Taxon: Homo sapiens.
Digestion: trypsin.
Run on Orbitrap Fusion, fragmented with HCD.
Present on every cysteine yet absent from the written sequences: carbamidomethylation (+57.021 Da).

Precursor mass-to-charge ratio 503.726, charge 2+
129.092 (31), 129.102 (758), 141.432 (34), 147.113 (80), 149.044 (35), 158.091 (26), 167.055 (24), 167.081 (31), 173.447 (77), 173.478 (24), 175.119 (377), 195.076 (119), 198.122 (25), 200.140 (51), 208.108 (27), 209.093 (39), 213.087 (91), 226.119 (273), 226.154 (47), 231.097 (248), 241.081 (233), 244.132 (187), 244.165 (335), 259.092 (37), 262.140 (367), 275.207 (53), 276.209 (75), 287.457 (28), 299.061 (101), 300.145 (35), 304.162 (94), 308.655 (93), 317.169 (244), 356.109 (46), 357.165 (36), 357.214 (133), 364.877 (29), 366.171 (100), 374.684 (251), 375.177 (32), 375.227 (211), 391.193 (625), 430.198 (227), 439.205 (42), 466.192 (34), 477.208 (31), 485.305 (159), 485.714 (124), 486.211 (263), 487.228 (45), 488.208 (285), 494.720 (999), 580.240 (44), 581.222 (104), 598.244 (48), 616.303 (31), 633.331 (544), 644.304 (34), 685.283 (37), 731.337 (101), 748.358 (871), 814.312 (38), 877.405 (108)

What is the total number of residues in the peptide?
Residue count: 8.

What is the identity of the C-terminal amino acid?
Residue: arginine (R).

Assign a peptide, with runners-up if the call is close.
EEDKNSER (prob. 0.99)

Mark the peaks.
158.091 = y1-17, 175.119 = y1, 231.097 = a2, 241.081 = b2-18, 259.092 = b2, 304.162 = y2, 308.655 = y5-17(2+), 317.169 = y5(2+), 356.109 = b3-18, 366.171 = y6-17(2+), 374.684 = y6(2+), 391.193 = y3, 430.198 = y7-18(2+), 439.205 = y7(2+), 487.228 = y4-18, 488.208 = y4-17, 494.720 = p-18(2+), 598.244 = b5-18, 616.303 = y5-17, 633.331 = y5, 685.283 = b6-18, 731.337 = y6-17, 748.358 = y6, 877.405 = y7

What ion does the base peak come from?
The ion p-18(2+) gives the peak at m/z 494.720; it corresponds to the whole peptide after loss of water.

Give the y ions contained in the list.
y1, y2, y3, y5, y6 and y7.